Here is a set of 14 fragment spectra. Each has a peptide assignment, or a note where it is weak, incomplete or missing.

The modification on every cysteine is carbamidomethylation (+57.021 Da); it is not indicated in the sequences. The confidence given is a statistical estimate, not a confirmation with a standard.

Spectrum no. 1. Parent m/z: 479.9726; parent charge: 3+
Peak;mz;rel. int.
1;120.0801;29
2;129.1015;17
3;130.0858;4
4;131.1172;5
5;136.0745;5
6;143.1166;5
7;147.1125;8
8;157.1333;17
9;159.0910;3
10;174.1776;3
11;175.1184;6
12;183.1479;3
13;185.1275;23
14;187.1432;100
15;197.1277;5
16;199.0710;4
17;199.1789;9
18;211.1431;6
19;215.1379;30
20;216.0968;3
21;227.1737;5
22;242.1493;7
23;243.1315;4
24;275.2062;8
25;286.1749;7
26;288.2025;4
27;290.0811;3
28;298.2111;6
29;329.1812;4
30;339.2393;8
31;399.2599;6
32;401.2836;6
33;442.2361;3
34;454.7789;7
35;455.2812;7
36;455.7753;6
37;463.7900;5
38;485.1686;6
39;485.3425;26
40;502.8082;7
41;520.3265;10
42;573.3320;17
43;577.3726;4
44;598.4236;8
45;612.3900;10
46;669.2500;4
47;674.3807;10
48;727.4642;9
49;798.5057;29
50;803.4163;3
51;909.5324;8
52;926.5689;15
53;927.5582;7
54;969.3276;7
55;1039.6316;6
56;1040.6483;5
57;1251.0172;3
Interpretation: unassigned
Neutral mass: 1436.896 Da

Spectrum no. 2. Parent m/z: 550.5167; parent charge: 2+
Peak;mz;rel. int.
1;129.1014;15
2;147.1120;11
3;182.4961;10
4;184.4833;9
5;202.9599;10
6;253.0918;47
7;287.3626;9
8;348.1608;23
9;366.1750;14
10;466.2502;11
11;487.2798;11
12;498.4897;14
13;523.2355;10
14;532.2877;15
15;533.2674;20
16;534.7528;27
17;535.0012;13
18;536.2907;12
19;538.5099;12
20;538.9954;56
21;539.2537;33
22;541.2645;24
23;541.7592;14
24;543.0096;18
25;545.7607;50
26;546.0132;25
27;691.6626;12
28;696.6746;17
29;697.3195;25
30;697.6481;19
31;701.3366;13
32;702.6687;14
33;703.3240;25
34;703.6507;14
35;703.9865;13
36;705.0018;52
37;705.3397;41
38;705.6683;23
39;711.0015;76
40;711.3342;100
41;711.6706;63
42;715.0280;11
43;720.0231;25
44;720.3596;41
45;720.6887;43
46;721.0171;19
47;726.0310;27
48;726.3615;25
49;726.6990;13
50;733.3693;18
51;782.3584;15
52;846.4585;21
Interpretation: no peptide assigned
Neutral mass: 1099.019 Da

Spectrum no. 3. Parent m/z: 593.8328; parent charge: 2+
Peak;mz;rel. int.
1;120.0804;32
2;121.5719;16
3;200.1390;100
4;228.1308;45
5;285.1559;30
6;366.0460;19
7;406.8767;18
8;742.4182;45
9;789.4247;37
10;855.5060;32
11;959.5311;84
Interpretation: NLGLMQEIIR (moderate)
Neutral mass: 1185.651 Da
Assigned peaks: [(200.1390, "a2"), (959.5311, "y8"), (228.1308, "b2"), (789.4247, "y6"), (285.1559, "b3")]

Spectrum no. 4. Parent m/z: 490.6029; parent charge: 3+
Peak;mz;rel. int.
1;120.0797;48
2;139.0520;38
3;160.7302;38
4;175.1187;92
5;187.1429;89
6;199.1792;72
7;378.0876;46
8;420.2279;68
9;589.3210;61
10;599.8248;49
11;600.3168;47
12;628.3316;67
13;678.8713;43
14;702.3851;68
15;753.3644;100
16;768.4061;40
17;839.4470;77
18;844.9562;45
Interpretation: LTGPYVHLVWER (strong)
Molecular formula: C70H104N18O17; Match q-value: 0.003; Neutral mass: 1468.787 Da; Order not fixed by the main ion series: L1-T2, P4-V6, V9-E11
Assigned peaks: [(175.1187, "y1"), (187.1429, "a2"), (839.4470, "y6"), (702.3851, "y5"), (420.2279, "y6^2"), (628.3316, "y10^2"), (589.3210, "y4"), (599.8248, "y9^2"), (768.4061, "b7")]

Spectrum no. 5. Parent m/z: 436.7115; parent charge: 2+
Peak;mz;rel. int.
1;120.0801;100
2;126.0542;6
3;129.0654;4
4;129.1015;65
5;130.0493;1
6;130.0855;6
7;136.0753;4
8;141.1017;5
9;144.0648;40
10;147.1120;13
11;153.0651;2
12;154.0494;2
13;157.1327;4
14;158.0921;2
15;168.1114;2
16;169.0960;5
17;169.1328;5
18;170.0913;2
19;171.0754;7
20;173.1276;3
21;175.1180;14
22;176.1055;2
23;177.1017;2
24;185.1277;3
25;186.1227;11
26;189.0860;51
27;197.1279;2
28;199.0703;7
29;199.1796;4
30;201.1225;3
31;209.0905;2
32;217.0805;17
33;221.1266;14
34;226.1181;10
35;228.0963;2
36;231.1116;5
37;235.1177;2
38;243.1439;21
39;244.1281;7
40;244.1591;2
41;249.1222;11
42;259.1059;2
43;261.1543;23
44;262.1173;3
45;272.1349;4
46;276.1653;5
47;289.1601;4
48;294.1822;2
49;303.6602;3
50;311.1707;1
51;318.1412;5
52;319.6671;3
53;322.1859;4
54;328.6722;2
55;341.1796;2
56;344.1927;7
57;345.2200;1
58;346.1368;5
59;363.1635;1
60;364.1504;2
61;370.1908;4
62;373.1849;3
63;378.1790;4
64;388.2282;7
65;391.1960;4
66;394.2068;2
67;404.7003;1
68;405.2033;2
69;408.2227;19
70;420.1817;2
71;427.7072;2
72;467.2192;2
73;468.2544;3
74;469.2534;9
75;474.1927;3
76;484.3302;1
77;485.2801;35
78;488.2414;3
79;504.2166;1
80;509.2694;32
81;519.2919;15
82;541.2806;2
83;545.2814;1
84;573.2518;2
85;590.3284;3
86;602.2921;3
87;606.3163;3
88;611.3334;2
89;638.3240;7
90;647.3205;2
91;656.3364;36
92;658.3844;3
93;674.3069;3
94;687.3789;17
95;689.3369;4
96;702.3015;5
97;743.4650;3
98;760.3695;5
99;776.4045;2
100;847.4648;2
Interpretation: DTFTFNK (moderate)
Neutral mass: 871.408 Da
Assigned peaks: [(120.0801, "imm. F"), (129.1015, "y1-H2O"), (189.0860, "a2"), (656.3364, "y5"), (509.2694, "y4"), (261.1543, "y2"), (243.1439, "y2-H2O"), (408.2227, "y3"), (217.0805, "b2"), (221.1266, "int TF-CO"), (147.1120, "y1"), (249.1222, "int TF"), (199.0703, "b2-H2O"), (244.1281, "y2-NH3"), (638.3240, "y5-H2O"), (130.0855, "y1-NH3"), (346.1368, "b3-H2O"), (231.1116, "int TF-H2O"), (391.1960, "y3-NH3"), (370.1908, "y6-H2O^2"), (262.1173, "int FN"), (319.6671, "y5-H2O^2"), (427.7072, "parent-H2O^2"), (328.6722, "y5^2"), (364.1504, "b3"), (363.1635, "int TFN")]

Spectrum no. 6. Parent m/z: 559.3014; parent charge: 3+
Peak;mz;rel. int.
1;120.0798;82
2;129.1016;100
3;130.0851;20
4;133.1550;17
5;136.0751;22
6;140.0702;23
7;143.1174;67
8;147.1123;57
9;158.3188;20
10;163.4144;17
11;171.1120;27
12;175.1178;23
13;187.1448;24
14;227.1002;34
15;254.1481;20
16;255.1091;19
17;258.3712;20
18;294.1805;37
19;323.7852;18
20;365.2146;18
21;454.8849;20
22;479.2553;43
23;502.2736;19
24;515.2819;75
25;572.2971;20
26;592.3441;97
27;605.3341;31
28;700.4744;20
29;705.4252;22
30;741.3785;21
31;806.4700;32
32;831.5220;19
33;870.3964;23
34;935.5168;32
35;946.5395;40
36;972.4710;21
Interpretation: unknown
Neutral mass: 1674.882 Da

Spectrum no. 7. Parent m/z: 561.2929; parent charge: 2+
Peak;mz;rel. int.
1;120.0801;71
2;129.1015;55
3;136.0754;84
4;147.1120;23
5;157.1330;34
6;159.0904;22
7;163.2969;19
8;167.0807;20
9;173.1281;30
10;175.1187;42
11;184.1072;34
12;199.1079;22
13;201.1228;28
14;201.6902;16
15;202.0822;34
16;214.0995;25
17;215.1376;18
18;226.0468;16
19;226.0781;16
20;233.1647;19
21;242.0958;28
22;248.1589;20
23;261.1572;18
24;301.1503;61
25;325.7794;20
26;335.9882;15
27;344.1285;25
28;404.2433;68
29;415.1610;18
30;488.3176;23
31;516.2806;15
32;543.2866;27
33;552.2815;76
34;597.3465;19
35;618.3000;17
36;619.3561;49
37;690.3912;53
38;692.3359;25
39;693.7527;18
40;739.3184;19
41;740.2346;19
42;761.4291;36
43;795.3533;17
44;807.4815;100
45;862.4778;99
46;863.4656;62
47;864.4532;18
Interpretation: QMTAAMSLIR (very strong)
Molecular formula: C46H84N14O14S2; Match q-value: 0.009; Neutral mass: 1120.571 Da; Order not fixed by the main ion series: Q1-M2, S7-I9
Assigned peaks: [(862.4778, "y8"), (552.2815, "parent-H2O^2"), (690.3912, "y6"), (619.3561, "y5"), (175.1187, "y1"), (761.4291, "y7"), (242.0958, "b2-H2O"), (344.1285, "b3-NH3"), (488.3176, "y4"), (415.1610, "b4-NH3")]

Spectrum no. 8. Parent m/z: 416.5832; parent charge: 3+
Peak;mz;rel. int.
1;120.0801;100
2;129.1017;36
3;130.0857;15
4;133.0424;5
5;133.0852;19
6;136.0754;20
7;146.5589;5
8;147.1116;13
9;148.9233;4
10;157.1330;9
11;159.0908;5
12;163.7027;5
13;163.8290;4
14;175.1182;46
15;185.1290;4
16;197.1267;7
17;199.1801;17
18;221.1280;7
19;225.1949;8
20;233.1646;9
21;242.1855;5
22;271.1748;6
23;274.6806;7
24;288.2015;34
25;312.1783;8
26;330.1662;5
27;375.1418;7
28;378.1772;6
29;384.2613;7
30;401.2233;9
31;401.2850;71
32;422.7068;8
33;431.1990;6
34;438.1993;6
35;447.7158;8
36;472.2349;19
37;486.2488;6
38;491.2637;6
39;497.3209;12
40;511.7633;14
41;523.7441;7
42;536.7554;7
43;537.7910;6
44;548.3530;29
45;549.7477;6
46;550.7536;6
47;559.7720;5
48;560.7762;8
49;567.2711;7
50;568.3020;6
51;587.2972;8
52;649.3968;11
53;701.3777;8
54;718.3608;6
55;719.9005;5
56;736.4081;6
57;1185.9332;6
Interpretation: IKELDTFLLR (strong)
Molecular formula: C58H98N14O16; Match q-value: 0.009; Neutral mass: 1246.728 Da; Order not fixed by the main ion series: I1-K2, E3-D5
Assigned peaks: [(120.0801, "imm. F"), (401.2850, "y3"), (175.1182, "y1"), (288.2015, "y2"), (548.3530, "y4"), (649.3968, "y5"), (384.2613, "y3-NH3"), (274.6806, "y4^2"), (271.1748, "y2-NH3"), (330.1662, "int LDT"), (242.1855, "b2")]

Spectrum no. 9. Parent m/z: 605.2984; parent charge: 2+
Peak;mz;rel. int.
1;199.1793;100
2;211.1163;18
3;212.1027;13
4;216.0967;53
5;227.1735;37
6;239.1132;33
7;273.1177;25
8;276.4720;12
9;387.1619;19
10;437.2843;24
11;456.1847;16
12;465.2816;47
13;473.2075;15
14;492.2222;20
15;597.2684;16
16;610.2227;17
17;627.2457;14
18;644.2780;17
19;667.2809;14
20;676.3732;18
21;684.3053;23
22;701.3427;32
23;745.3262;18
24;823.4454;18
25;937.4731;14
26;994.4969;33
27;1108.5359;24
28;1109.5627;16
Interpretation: none found
Neutral mass: 1208.582 Da

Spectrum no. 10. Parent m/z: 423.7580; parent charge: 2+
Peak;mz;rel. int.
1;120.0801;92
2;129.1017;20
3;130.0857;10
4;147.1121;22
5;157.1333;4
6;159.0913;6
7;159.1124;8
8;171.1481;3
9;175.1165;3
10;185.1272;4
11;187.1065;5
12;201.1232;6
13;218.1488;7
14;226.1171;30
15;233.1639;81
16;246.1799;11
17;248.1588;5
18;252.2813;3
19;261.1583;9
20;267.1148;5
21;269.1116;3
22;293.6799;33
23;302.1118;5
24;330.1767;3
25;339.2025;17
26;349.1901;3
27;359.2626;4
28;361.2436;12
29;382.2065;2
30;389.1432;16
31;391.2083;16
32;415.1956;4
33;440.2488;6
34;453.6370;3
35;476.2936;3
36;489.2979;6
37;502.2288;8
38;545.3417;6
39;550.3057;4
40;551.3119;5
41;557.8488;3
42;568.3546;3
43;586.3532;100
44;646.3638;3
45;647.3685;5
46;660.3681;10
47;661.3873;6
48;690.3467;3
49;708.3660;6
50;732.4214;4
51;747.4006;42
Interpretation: FLPQITK (moderate)
Neutral mass: 845.501 Da
Assigned peaks: [(586.3532, "y5"), (120.0801, "imm. F"), (233.1639, "a2"), (293.6799, "y5^2"), (226.1171, "int PQ"), (147.1121, "y1"), (129.1017, "y1-H2O"), (339.2025, "int LPQ"), (361.2436, "y3"), (130.0857, "y1-NH3"), (261.1583, "b2"), (489.2979, "y4"), (440.2488, "int PQIT"), (248.1588, "y2")]

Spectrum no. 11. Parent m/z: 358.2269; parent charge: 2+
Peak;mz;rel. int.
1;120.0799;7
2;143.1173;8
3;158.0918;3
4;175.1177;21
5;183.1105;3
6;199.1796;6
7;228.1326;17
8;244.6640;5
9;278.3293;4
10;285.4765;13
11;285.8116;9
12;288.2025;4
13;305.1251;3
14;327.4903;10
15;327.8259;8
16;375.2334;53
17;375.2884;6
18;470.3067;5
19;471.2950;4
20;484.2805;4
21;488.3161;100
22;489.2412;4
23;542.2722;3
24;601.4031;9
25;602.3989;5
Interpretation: GGILSLR (strong)
Molecular formula: C31H58N10O9; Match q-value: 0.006; Neutral mass: 714.439 Da; Order not fixed by the main ion series: none
Assigned peaks: [(488.3161, "y4"), (375.2334, "y3"), (175.1177, "y1"), (228.1326, "b3"), (601.4031, "y5"), (244.6640, "y4^2"), (470.3067, "y4-H2O"), (471.2950, "y4-NH3"), (288.2025, "y2"), (158.0918, "y1-NH3")]

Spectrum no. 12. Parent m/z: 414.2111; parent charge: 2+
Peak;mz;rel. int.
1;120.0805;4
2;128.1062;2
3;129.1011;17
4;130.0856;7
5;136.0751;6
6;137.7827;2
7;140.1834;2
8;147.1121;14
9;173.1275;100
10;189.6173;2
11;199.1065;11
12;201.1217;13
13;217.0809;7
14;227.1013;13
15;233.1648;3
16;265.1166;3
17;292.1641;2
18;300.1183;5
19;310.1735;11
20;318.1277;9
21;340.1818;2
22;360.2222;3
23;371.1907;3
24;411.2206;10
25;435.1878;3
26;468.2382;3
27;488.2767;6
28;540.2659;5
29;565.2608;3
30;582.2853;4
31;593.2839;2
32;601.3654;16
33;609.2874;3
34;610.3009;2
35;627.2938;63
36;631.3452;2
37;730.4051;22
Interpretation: SLSETYK (strong)
Molecular formula: C36H58N8O14; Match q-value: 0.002; Neutral mass: 826.408 Da; Order not fixed by the main ion series: S1-L2
Assigned peaks: [(173.1275, "a2"), (627.2938, "y5"), (129.1011, "y1-H2O"), (147.1121, "y1"), (201.1217, "b2"), (310.1735, "y2"), (411.2206, "y3"), (318.1277, "int SET"), (130.0856, "y1-NH3"), (217.0809, "int SE"), (136.0751, "imm. Y"), (300.1183, "int SET-H2O"), (540.2659, "y4"), (609.2874, "y5-H2O"), (265.1166, "int TY"), (292.1641, "y2-H2O")]

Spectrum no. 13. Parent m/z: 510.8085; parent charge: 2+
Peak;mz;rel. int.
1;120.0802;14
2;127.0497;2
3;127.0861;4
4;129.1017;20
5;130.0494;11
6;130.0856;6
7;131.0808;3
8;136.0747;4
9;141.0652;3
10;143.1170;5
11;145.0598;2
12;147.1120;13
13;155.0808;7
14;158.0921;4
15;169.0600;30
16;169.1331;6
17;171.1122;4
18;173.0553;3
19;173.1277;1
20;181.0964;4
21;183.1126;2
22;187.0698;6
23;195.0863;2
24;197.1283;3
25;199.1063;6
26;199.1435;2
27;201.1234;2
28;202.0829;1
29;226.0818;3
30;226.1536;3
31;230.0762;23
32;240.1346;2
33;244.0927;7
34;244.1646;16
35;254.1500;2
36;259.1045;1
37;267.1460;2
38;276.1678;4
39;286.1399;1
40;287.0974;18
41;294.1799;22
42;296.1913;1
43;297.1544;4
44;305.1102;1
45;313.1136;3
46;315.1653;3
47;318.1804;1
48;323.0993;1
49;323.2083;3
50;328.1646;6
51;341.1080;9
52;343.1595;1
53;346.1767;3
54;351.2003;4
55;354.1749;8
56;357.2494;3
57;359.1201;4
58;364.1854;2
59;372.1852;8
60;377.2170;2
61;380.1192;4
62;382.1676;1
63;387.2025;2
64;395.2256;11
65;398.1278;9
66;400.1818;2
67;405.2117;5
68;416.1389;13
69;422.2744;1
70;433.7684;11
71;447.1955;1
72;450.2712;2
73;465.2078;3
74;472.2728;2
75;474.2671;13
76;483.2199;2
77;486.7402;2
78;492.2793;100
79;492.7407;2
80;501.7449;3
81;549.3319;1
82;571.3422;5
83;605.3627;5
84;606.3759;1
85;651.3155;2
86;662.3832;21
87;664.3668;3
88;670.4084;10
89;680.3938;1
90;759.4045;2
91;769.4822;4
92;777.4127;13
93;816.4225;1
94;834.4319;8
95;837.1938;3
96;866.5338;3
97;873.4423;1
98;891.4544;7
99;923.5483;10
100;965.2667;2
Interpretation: unidentified
Neutral mass: 1019.602 Da

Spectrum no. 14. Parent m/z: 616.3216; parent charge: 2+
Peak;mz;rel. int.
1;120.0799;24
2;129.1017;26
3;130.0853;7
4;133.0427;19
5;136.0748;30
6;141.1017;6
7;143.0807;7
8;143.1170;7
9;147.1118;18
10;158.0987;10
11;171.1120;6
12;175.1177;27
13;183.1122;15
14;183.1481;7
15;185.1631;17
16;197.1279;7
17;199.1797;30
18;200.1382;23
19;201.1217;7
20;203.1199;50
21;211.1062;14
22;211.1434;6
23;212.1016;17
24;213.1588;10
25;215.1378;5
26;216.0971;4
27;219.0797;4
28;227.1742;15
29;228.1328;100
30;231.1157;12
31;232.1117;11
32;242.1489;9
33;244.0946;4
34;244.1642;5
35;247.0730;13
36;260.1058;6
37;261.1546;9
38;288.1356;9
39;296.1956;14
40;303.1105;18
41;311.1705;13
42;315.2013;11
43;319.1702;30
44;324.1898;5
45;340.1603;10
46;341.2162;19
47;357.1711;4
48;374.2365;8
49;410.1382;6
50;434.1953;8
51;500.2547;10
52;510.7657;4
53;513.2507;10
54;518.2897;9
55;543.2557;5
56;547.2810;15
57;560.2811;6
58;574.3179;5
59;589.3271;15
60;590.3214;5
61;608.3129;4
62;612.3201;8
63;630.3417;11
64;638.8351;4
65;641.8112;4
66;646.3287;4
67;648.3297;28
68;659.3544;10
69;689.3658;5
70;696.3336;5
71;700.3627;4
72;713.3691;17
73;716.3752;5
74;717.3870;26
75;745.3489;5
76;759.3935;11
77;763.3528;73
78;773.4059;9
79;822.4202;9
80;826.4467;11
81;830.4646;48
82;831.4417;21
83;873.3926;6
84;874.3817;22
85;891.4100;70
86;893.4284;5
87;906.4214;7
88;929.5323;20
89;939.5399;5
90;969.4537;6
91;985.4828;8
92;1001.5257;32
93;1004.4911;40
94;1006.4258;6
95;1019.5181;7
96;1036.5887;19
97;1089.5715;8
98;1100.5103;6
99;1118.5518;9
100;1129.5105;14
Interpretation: LNIQDTLDGSR (strong)
Molecular formula: C50H86N16O20; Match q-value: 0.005; Neutral mass: 1230.629 Da; Order not fixed by the main ion series: L1-N2, G9-S10
Assigned peaks: [(228.1328, "b2"), (763.3528, "y7"), (891.4100, "y8"), (1004.4911, "y9"), (319.1702, "y3"), (648.3297, "y6"), (175.1177, "y1"), (200.1382, "a2"), (874.3817, "y8-NH3"), (341.2162, "b3"), (547.2810, "y5"), (211.1062, "b2-NH3"), (434.1953, "y4"), (873.3926, "y8-H2O"), (745.3489, "y7-H2O"), (324.1898, "b3-NH3")]

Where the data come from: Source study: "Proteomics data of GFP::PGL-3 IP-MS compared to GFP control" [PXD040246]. Sample origin: Caenorhabditis elegans. The peptides come from proteins digested with trypsin. Setup: Orbitrap Exploris 480, HCD.